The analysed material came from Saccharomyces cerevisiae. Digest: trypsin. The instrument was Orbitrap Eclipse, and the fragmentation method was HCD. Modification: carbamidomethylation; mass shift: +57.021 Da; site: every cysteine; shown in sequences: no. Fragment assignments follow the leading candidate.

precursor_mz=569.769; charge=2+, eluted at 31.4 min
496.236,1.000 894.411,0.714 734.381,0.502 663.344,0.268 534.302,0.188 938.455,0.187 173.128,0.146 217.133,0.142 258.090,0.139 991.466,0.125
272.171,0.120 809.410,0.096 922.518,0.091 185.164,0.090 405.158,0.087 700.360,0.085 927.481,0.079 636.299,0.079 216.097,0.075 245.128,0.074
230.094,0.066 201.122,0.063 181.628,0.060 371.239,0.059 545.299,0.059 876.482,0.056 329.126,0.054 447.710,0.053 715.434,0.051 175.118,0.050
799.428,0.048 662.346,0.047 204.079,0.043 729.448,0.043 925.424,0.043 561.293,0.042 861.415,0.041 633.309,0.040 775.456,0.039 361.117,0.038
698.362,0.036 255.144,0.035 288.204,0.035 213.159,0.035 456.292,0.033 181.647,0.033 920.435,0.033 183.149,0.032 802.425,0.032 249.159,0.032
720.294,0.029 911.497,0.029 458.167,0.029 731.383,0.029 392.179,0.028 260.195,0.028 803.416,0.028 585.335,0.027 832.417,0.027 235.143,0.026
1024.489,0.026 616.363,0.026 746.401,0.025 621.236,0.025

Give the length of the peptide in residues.
Residues: 9.

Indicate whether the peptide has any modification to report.
No modification to report.

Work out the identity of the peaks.
y1 = 175.118, a2 = 217.133, int(PC-CO) = 230.094, b2 = 245.128, y2-NH3 = 255.144, int(PC) = 258.090, y2 = 272.171, int(PCA) = 329.126, int(CAE) = 361.117, y3 = 371.239, int(EYV) = 392.179, b3 = 405.158, y7 2+ = 447.710, int(PCAE) = 458.167, y8 2+ = 496.236, y4 = 534.302, int(PCAEY) = 621.236, y5 = 663.344, y6 = 734.381, y7 = 894.411, y8 = 991.466

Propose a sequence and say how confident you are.
FPCAEYVPR
Estimated probability: 99%

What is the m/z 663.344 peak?
The ion at m/z 663.344 is y5, corresponding to the last 5 residues (EYVPR), charge 1+.